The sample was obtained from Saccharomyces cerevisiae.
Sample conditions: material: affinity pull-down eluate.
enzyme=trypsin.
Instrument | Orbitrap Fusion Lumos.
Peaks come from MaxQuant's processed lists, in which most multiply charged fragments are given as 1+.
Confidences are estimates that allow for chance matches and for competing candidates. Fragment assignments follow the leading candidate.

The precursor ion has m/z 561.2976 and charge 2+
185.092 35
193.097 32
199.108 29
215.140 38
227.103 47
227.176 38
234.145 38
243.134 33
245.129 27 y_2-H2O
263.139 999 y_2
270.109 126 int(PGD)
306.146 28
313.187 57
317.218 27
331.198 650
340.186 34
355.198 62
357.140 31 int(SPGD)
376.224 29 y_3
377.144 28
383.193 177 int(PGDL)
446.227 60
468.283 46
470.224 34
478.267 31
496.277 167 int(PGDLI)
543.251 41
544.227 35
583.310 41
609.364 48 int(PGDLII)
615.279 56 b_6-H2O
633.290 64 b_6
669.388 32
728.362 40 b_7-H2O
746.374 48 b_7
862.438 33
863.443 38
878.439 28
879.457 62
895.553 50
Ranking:
  YSPGDLIIPF	0.75
  none of these	0.25
Precursor neutral mass: 1120.581 Da